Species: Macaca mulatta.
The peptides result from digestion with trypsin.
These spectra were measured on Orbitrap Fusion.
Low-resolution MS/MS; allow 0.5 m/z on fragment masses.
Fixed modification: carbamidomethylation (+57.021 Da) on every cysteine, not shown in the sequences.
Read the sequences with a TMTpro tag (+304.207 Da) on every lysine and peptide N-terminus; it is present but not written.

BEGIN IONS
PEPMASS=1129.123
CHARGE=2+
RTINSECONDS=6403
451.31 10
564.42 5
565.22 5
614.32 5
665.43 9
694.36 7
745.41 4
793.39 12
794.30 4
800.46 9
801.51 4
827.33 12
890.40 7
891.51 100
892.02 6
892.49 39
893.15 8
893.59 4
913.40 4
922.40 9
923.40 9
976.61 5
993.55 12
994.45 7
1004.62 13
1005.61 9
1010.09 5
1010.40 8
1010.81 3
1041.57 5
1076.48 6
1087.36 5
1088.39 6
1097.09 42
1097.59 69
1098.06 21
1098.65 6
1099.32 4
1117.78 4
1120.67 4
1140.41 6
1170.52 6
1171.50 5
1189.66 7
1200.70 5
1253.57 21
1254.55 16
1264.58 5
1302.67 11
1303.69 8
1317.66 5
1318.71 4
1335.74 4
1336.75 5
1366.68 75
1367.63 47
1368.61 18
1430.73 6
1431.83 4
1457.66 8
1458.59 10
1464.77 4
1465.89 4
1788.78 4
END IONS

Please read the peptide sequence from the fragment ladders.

Neutral mass 2256.231 Da (precursor m/z 1129.123, 2+).

y ladder, starting at 19.018 for water plus a proton, read from the C-terminus:
y1 451.31: +432.29 = K(+304.21)
y2 564.42: +113.11 = L/I
y3 665.43: +101.01 = T
y5 891.51: +226.08 = a gap consistent with E + P, or L/I + L/I
y6 1004.62: +113.11 = L/I
y7 1117.78: +113.16 = L/I
y9 1335.74: +217.96 = a gap consistent with A + F, or A + M(+15.99), or M + S
y10 1464.77: +129.03 = E
From the last y ion to the intact peptide (MH+): 792.47 = a stretch of undetermined residues

Reading from the N-terminal end, the b series starts at a proton (1.007):
b 694.36: +693.35 = a stretch of undetermined residues
b 793.39: +99.03 = V
b 922.40: +129.01 = E
b 993.55: +71.15 = A
b 1140.41: +146.86 = a gap consistent with F, or M(+15.99)
b 1253.57: +113.16 = L/I
b 1366.68: +113.11 = L/I

From these steps alone: {693.35}VEA{146.86}LL{226.08}TLK. L = Leu or Ile.

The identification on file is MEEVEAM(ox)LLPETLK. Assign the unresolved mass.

693.35 Da is (tmtpro)-MEE, whose residues add up to 693.333.
146.86 Da is M(ox), whose residues add up to 147.035.
226.08 Da is PE, whose residues add up to 226.095.
The peptide's calculated mass is 2256.224 Da.

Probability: 99%
Peak labels: 451.31 y1, 564.42 y2, 665.43 y3, 891.51 y5, 1004.62 y6, 1117.78 y7, 1335.74 y9, 1464.77 y10, 694.36 b3, 793.39 b4, 922.40 b5, 993.55 b6, 1140.41 b7, 1253.57 b8, 1366.68 b9, 1317.66 y9-H2O, 794.30 b4 13C, 994.45 b6 13C, 1005.61 y6 13C, 1254.55 b8 13C, 1367.63 b9 13C, 1465.89 y10 13C